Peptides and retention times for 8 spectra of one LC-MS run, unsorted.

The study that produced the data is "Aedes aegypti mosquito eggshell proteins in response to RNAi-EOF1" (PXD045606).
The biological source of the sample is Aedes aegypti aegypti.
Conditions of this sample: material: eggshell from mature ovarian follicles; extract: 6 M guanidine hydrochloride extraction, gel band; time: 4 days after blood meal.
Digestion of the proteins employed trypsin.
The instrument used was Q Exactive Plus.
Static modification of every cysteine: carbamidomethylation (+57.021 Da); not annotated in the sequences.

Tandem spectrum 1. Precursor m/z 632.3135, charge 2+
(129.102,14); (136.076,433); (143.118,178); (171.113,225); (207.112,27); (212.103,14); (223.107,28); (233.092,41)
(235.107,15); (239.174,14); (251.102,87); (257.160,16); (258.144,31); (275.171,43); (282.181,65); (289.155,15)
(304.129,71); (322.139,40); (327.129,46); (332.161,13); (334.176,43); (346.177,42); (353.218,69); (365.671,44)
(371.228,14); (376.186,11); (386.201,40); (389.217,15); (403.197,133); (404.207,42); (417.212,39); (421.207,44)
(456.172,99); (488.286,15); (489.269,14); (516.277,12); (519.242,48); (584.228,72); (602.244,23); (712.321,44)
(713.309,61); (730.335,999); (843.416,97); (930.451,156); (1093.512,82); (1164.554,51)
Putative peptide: VAYSIPNDEQK (confidence 99%)
Peak annotations:
  730.335 y6
  136.076 immonium Y
  171.113 b2
  143.118 a2
  930.451 y8
  403.197 b4-18
  456.172 internal PNDE
  843.416 y7
  251.102 internal YS
  1093.512 y9
  584.228 internal PNDEQ
  304.129 internal AYS-18
  713.309 y6-17
  1164.554 y10
  519.242 y4
  327.129 internal PND
  421.207 b4
  365.671 y6^2
  712.321 y6-18
  275.171 y2
  334.176 b3
  233.092 internal YS-18
  386.201 y3-18
  322.139 internal AYS
  258.144 y2-17
  223.107 internal YS-28
  207.112 internal AY-28
  257.160 y2-18
  235.107 internal AY
  212.103 internal PN
  129.102 y1-18
  516.277 b5-18
Recorded at 56.4 min

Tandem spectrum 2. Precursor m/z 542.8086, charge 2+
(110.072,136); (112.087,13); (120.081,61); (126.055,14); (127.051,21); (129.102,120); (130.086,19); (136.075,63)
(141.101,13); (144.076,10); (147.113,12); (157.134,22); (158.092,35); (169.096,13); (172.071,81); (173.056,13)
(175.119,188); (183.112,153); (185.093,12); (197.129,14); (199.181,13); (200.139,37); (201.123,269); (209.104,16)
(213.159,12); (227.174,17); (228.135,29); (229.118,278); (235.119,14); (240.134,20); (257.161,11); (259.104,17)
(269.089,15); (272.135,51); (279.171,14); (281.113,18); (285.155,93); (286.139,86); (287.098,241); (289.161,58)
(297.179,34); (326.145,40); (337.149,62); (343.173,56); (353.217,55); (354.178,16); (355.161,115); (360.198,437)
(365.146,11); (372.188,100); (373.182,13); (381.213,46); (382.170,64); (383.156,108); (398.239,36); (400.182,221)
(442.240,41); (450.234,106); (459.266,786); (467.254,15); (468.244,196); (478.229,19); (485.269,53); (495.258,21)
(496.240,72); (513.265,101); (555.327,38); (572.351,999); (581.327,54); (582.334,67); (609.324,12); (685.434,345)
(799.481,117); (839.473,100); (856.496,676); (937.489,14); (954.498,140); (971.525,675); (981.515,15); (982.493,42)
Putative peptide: IDGNLLVANR (confidence 99%)
Peak annotations:
  572.351 y5
  459.266 y4
  856.496 y8
  971.525 y9
  360.198 y3
  685.434 y6
  229.118 b2
  201.123 a2
  287.098 internal DGN
  400.182 b4
  175.119 y1
  954.498 y9-17
  799.481 y7
  383.156 b4-17
  513.265 b5
  839.473 y8-17
  372.188 a4
  285.155 internal GNL
  286.139 b3
  172.071 internal GN
  496.240 b5-17
  382.170 b4-18
  289.161 y2
  343.173 y3-17
  485.269 a5
  272.135 y2-17
  442.240 y4-17
  555.327 y5-17
  200.139 internal NL-28
  398.239 internal GNLL
  158.092 y1-17
  228.135 internal NL
  495.258 b5-18
  227.174 internal LL
  173.056 internal DG
  112.087 immonium R-17
  199.181 internal LL-28
  213.159 internal LV
  609.324 b6-17
  144.076 internal GN-28
Recorded at 73.7 min

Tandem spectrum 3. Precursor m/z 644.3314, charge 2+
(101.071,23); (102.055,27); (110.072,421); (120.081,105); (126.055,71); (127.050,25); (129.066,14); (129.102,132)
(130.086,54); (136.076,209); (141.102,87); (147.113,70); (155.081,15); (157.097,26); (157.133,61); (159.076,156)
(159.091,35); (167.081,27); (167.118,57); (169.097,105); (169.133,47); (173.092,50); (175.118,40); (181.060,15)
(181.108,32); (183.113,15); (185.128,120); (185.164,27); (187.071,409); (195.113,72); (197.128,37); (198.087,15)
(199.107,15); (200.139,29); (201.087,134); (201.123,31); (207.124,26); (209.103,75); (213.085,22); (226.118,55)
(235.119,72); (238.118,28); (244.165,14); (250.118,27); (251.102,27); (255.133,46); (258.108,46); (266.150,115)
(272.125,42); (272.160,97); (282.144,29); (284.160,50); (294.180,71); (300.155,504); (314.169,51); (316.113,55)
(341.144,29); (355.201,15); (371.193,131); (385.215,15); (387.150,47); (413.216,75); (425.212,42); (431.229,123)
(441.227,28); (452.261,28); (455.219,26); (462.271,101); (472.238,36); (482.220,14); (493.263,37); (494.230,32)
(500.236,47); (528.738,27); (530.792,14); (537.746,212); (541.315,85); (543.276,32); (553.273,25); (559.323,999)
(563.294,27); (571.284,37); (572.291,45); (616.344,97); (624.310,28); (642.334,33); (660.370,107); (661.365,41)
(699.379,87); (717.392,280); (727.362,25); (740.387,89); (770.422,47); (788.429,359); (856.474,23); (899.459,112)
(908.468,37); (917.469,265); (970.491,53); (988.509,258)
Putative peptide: DALAEAGTPPAFK (confidence 99%)
Peak annotations:
  559.323 y5
  300.155 b3
  187.071 b2
  788.429 y8
  717.392 y7
  917.469 y9
  988.509 y10
  159.076 a2
  201.087 internal AE
  129.102 y1-18
  371.193 b4
  185.128 internal AL
  266.150 internal PPA
  899.459 y9-18
  660.370 y6
  169.097 internal PA
  120.081 immonium F
  462.271 y4
  272.160 a3
  699.379 y7-18
  141.102 internal PA-28
  413.216 internal PPAF
  195.113 internal PP
  294.180 y2
  147.113 y1
  157.133 internal AL-28
  167.118 internal PP-28
  130.086 y1-17
  970.491 y10-18
  314.169 internal LAE
  173.092 internal AE-28
  770.422 y8-18
  500.236 b5
  258.108 internal EAG
  272.125 internal AEA
  472.238 a5
  282.144 b3-18
  102.055 immonium E
  101.071 internal AG-28
  199.107 internal TP
  482.220 b5-18
  129.066 internal AG
Recorded at 88.0 min

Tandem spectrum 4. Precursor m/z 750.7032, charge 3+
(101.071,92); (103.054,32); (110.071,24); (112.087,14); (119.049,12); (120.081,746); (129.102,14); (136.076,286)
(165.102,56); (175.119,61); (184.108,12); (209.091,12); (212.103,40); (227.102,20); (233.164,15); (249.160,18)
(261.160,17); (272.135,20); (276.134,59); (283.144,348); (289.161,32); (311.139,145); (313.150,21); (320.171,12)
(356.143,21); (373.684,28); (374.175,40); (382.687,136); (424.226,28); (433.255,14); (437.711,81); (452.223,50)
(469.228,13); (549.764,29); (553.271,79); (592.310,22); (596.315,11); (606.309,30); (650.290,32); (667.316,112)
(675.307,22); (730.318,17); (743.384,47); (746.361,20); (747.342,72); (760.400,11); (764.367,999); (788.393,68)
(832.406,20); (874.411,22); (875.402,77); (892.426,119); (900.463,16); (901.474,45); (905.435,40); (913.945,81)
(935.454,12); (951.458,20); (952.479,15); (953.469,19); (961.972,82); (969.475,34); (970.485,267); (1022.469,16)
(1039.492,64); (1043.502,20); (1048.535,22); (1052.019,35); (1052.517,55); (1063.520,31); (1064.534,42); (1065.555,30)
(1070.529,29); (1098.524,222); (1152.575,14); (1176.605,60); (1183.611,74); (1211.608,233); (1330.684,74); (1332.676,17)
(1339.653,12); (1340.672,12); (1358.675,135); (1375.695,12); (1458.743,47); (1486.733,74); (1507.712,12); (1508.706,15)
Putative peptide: FYLYRPEELFQPNTYNR (confidence 99%)
Peak annotations:
  764.367 y6
  120.081 immonium F
  283.144 a2
  136.076 immonium Y
  970.485 y15^2
  1211.608 b9
  1098.524 b8
  311.139 b2
  382.687 y6^2
  1358.675 b10
  892.426 y7
  667.316 y5
  101.071 immonium Q
  961.972 y15-17^2
  913.945 y14^2
  437.711 y7-18^2
  553.271 y4
  875.402 y7-17
  1486.733 b11
  1183.611 a9
  1330.684 a10
  747.342 y6-17
  1039.492 y8
  175.119 y1
  276.134 internal FQ
  1052.517 y16^2 iso1
  452.223 y3
  1458.743 a11
  743.384 b5
  905.435 y14-17^2
  374.175 y6-17^2
  212.103 internal PN
  1052.019 y16^2
  969.475 b7
  289.161 y2
  650.290 y5-17
  606.309 b9^2
  549.764 b8^2
  1070.529 a8
  373.684 y6-18^2
  424.226 b3
  874.411 y7-18
  313.150 internal PNT
  356.143 internal PEE
  1043.502 y16-17^2
  746.361 y6-18
  832.406 y13^2
  227.102 internal PE
  272.135 y2-17
  261.160 internal LF
  1022.469 y8-17
  233.164 internal LF-28
  1508.706 y12 iso1
  112.087 immonium R-17
  1152.575 y9
  433.255 internal LYR
  469.228 internal PEEL
  1340.672 b10-18
  1507.712 y12
  320.171 internal YR
  209.091 internal PE-18
  184.108 internal PN-28
  596.315 internal YLYR
Recorded at 135.2 min

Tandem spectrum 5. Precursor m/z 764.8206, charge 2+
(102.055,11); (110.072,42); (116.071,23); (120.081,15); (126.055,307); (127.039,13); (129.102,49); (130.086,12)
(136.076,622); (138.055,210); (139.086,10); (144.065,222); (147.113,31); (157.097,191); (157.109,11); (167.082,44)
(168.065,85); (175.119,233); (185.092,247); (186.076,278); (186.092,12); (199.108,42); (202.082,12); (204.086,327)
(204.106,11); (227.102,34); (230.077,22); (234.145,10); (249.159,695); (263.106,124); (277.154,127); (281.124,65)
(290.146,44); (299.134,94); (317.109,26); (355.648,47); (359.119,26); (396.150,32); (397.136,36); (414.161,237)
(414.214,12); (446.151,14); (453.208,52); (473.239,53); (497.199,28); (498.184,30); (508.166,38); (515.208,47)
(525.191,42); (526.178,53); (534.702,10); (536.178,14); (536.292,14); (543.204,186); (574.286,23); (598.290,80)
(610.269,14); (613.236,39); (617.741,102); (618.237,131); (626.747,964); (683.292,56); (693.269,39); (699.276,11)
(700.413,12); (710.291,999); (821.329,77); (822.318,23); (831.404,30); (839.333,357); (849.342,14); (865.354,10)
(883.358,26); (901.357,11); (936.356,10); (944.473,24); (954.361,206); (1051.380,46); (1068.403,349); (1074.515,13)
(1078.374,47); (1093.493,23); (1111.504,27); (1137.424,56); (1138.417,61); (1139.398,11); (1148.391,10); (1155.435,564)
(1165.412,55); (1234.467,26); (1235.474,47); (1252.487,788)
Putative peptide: YLPSNDEPCYDR (confidence 99%)
Peak annotations:
  710.291 y5
  626.747 y10^2
  1252.487 y10
  249.159 a2
  136.076 immonium Y
  1155.435 y9
  839.333 y6
  1068.403 y8
  185.092 internal PS
  414.161 internal PSND
  175.119 y1
  954.361 y7
  157.097 internal PS-28
  543.204 internal PSNDE
  618.237 y10-17^2
  277.154 b2
  617.741 y10-18^2
  299.134 internal PSN
  821.329 y6-18
  281.124 internal PSN-18
  1138.417 y9-17
  1137.424 y9-18
  683.292 y11^2
  453.208 y3
  1051.380 y8-17
  167.082 internal PS-18
  290.146 y2
  199.108 internal EP-28
  693.269 y5-17
  613.236 y4
  227.102 internal EP
  1234.467 y10-18
  317.109 internal SND
  359.119 internal NDE
  230.077 internal ND
  446.151 internal SNDE
  536.178 internal PCYD
  202.082 internal SN
  157.109 y1-18
  102.055 immonium E
  936.356 y7-18
  534.702 y8^2
Recorded at 61.0 min

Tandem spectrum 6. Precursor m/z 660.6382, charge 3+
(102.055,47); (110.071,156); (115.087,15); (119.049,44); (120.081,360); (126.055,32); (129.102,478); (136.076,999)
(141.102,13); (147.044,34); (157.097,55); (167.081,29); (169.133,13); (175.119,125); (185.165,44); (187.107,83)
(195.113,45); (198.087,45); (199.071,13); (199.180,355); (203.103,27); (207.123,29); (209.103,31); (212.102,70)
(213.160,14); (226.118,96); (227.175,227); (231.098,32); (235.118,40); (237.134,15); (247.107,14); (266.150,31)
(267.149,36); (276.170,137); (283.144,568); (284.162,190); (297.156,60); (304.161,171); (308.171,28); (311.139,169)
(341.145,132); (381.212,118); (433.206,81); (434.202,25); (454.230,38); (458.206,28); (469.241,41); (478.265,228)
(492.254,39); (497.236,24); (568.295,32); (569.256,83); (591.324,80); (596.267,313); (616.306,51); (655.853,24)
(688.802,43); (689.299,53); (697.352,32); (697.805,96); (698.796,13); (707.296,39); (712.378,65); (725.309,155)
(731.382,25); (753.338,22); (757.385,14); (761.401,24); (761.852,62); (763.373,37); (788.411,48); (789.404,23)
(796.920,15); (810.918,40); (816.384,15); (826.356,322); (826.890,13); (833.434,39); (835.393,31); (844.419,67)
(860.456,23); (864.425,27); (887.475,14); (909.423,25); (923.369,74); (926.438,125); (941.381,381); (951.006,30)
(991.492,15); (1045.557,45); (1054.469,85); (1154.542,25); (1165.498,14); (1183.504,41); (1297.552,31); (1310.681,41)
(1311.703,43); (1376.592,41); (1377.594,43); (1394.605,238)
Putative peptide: YFFKPNELDTEYEER (confidence 99%)
Peak annotations:
  136.076 immonium Y
  283.144 a2
  941.381 y7
  120.081 immonium F
  826.356 y6
  596.267 y4
  1394.605 y11
  304.161 y2
  311.139 b2
  725.309 y5
  276.170 internal FK
  341.145 internal PNE
  926.438 b7
  175.119 y1
  697.805 y11^2
  1054.469 y8
  569.256 internal PNELD
  433.206 y3
  923.369 y7-18
  212.102 internal PN
  761.852 y12^2
  689.299 y11-17^2
  102.055 immonium E
  688.802 y11-18^2
  1377.594 y11-18 iso1
  1183.504 y9
  1376.592 y11-18
  469.241 internal KPNE
  707.296 y5-18
  454.230 internal PNEL
  568.295 b4-18
  231.098 internal TE
  835.393 y13^2
  1297.552 y10
  458.206 b3
  203.103 internal TE-28
  1154.542 b9
  753.338 y12-17^2
  1165.498 y9-18
Recorded at 102.0 min

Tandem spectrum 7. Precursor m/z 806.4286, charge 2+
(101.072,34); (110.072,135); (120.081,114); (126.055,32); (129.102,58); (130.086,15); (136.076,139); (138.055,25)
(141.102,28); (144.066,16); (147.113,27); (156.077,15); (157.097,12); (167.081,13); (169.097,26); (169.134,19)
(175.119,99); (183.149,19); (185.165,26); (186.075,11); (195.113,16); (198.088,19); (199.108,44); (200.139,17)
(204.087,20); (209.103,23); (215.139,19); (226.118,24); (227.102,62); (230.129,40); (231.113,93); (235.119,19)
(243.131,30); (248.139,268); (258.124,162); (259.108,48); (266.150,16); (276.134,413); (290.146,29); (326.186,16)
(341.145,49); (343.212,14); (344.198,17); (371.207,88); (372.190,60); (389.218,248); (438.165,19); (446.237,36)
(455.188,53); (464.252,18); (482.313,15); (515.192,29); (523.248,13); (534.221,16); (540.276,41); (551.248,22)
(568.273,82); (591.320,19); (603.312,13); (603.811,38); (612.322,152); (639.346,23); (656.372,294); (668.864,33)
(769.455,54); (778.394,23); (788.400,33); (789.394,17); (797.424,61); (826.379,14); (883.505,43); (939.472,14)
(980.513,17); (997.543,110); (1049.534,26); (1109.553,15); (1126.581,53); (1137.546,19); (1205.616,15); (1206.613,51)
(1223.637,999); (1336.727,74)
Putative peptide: QFIPENNLPLGVDR (confidence 99%)
Peak annotations:
  1223.637 b11
  276.134 b2
  656.372 y6
  248.139 a2
  389.218 b3
  258.124 b2-18
  612.322 y11^2
  120.081 immonium F
  997.543 y9
  175.119 y1
  371.207 b3-18
  568.273 internal PENNL
  1336.727 y12
  227.102 internal PE
  797.424 prec-18^2
  372.190 b3-17
  129.102 internal GV-28
  769.455 y7
  1126.581 y10
  455.188 internal PENN
  1206.613 b11-17
  341.145 internal PEN
  259.108 b2-17
  199.108 internal PE-28
  883.505 y8
  603.811 y11-17^2
  446.237 y4
  101.072 a1
  668.864 y12^2
  290.146 y2
  639.346 y6-17
  980.513 y9-17
  1109.553 y10-17
  826.379 b7-17
  603.312 y11-18^2
  157.097 internal GV
Recorded at 119.3 min

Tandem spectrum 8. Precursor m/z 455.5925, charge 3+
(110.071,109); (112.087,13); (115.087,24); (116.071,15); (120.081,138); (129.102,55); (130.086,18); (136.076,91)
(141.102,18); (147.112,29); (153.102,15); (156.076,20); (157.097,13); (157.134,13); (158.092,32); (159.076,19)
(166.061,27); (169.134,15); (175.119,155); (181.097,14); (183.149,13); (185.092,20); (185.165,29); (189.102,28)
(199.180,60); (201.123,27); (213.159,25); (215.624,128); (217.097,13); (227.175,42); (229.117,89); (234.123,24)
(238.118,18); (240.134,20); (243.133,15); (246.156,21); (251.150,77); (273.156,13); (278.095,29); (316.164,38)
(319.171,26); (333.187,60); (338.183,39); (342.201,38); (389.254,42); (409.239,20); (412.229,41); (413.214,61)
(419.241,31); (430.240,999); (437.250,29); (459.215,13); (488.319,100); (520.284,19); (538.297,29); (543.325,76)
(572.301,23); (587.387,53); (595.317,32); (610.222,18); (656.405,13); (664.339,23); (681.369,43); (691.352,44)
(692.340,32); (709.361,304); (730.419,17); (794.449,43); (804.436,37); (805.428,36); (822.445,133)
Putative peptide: IHSVTGNLLPSAR (confidence 99%)
Peak annotations:
  430.240 y4
  709.361 b7
  175.119 y1
  822.445 b8
  215.624 y4^2
  110.071 immonium H
  251.150 b2
  543.325 y5
  413.214 y4-17
  199.180 internal LL-28
  333.187 y3
  691.352 b7-18
  681.369 a7
  794.449 a8
  227.175 internal LL
  412.229 y4-18
  338.183 b3
  316.164 y3-17
  804.436 b8-18
  692.340 b7-17
  158.092 y1-17
  595.317 b6
  419.241 b4-18
  437.250 b4
  538.297 b5
  201.123 internal VT
  246.156 y2
  185.092 internal PS
  520.284 b5-18
  159.076 internal TG
  112.087 immonium R-17
  656.405 y6
  157.097 internal PS-28
Recorded at 75.5 min